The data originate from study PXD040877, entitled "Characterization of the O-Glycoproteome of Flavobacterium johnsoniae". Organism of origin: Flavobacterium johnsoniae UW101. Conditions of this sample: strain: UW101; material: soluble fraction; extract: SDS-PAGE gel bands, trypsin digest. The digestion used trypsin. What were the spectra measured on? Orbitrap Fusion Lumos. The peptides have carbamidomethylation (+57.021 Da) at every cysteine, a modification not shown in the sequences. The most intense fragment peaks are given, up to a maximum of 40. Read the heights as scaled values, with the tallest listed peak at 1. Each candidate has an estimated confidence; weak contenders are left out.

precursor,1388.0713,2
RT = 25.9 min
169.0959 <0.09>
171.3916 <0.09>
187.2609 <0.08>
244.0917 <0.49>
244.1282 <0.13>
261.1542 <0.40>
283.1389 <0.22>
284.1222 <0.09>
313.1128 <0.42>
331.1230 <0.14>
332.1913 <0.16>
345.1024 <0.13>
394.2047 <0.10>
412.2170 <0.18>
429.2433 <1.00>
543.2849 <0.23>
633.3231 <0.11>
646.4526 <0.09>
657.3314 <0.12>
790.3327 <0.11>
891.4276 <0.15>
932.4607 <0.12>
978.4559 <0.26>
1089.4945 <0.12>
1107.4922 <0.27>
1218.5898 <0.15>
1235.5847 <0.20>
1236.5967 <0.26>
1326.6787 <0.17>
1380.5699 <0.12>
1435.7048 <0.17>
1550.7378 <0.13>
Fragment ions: {"261.1542": "y(2) +NK", "332.1913": "y(3) +A", "429.2433": "y(4) +P", "543.2849": "y(5) +N", "657.3314": "y(6) +N", "891.4276": "y(8) +SF", "978.4559": "y(9) +S", "1107.4922": "y(10) +E", "1235.5847": "y(11) +K", "1435.7048": "y(13) +SL", "1550.7378": "y(14) +D", "244.0917": "b(2) +NE", "331.1230": "b(3) +S", "244.1282": "y(2)-NH3", "412.2170": "y(4)-NH3", "1089.4945": "y(10)-H2O", "313.1128": "b(3)-H2O", "169.0959": "internal PA", "283.1389": "internal NPA", "345.1024": "internal NDD", "1236.5967": "y(11) isotope"}
Suggested sequence: NESYNDDSGQDDSLKESSFNNPANK [firm]
Modified residues: none
Elemental formula: C112H167N33O50
Share of listed intensity explained: 81%
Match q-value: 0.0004
From protein: ATPase AAA-2 domain protein (Fjoh_2583, A5FGR7)
Protein positions: 159-183
Organism: Flavobacterium johnsoniae